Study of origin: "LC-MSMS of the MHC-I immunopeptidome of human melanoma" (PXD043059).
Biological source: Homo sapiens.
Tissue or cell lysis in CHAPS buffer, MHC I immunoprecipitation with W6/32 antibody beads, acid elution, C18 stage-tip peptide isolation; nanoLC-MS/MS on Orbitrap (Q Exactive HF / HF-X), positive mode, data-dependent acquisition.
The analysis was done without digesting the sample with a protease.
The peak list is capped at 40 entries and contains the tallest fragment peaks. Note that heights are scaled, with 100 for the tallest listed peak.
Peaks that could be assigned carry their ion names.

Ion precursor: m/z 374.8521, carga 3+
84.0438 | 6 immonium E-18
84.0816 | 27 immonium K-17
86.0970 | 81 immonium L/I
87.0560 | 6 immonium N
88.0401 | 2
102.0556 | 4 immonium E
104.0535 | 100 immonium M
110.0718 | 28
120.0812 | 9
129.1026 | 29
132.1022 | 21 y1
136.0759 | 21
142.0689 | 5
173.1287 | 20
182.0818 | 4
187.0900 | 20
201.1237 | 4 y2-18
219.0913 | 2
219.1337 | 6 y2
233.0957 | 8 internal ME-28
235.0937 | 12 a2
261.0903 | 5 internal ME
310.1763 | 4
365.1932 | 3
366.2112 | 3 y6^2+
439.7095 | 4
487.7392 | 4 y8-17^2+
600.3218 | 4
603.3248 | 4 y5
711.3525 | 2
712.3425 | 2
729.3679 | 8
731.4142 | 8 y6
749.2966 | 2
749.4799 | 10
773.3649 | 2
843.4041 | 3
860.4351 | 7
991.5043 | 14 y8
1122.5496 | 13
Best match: MMEKRNNSL
Match confidence: 0.98
PTMs: none
Chemical formula: C44H79N15O15S2
Explained intensity: 60%
Backbone bonds with an ion: 5 of 8
Organism: Homo sapiens
Neutral mass: 1121.534 Da
Order taken from the database: M2-E3, R5-N7